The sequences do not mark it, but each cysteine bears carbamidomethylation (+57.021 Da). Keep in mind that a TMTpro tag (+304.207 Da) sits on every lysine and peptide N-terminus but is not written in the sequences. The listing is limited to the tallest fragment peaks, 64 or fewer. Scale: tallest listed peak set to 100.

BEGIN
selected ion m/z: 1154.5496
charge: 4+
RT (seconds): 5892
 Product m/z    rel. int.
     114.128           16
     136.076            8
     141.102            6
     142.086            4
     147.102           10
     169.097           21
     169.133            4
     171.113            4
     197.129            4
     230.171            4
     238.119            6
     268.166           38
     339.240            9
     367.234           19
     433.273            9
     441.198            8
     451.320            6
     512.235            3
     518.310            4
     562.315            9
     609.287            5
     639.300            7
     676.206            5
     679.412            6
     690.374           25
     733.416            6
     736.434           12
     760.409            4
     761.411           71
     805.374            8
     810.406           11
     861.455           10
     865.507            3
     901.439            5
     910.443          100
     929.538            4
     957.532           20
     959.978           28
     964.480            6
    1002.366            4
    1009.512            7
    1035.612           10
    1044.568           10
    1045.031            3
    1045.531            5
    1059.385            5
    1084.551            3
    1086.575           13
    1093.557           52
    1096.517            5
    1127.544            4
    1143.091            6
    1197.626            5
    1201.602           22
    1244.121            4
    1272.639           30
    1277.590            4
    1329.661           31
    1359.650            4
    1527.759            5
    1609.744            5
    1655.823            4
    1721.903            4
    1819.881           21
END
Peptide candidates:
* QEQAPVEDAGPTGANEDDSDVPAVVPLSEY[Phospho]DAVEREK, probability 0.80
* QEQAPVEDAGPTGANEDDSDVPAVVPLS[Phospho]EYDAVEREK, probability 0.15
Localization is not certain.
Source protein: A-kinase anchor protein 12 (AKAP12, Q02952)
Protein positions: 823-859
Species: Homo sapiens
Measured neutral mass: 4614.169 Da
Annotated peaks under the best match: 451.320: y1, 865.507: y4, 1035.612: y6, 518.310: y6 2+, 1609.744: y10, 805.374: y10 2+, 1819.881: y12, 910.443: y12 2+, 959.978: y13 2+, 1009.512: y14 2+, 1045.031: y15 2+, 1093.557: y16 2+, 1143.091: y17 2+, 1244.121: y19 2+, 433.273: b1, 562.315: b2, 690.374: b3, 761.411: b4, 957.532: b6, 1086.575: b7, 1201.602: b8, 1272.639: b9, 1329.661: b10, 1527.759: b12, 1655.823: b14, 901.439: y12-H2O 2+, 1084.551: y16-H2O 2+, 733.416: a4, 929.538: a6, 141.102: AP-CO internal, 169.097: AP internal, 169.133: PV-CO internal, 171.113: AV internal, 197.129: PV internal, 268.166: APV internal, 367.234: VPAV internal, 441.198: PVED internal, 512.235: PVEDA internal, 136.076: immonium Y, 1045.531: y15 2+ M+1

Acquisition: Source species: Homo sapiens. Sample conditions: strain: Panc 04.03; material: pancreatic cancer cells. The digest was prepared with trypsin. Instrument: Orbitrap Exploris 480 (fragmentation by HCD).